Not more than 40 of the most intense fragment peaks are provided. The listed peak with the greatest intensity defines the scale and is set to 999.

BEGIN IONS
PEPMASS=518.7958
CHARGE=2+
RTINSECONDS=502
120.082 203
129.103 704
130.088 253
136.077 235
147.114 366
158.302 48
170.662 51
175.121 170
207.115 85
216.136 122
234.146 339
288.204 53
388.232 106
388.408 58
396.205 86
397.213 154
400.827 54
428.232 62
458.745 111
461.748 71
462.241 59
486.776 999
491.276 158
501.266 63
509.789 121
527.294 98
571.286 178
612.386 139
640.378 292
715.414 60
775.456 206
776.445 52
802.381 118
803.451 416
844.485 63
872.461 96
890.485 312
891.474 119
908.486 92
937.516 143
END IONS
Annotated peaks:
* 147.11 = y1
* 234.15 = y2
* 397.21 = y3
* 937.52 = y8
* 428.23 = b4
* 527.29 = b5
* 640.38 = b6
* 803.45 = b7
* 890.49 = b8
* 130.09 = y1-17
* 216.14 = y2-18
* 872.46 = b8-18
* 129.10 = a2
* 612.39 = a6
* 775.46 = a7
* 509.79 = precursor-18^2
* 136.08 = imm(Y)
Likeliest peptide: VGDRVIYSK, very strong, 99%
Modifications: none
Elemental formula: C46H77N13O14
Monoisotopic mass: 1035.5713 Da
Matched intensity: 57%
Protein match: Co-chaperonin GroES (groES, A0A8S0XB40)
Location: 60-68
Taxon: Acididesulfobacillus acetoxydans
Precursor neutral mass: 1035.577 Da
Order not shown by the fragments: G2-R4

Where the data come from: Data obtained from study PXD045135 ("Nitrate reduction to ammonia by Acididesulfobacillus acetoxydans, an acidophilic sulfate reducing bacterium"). Sampled organism(s): Acididesulfobacillus acetoxydans. Sample conditions: strain: DSM 29876; material: cells; medium: anoxic basal medium with glycerol and yeast extract; time: mid-exponential phase; treatment: sulfate as electron acceptor (20 mM sulfate). Proteins were digested with trypsin. Fragmentation by HCD; spectra measured on Orbitrap Exploris 480.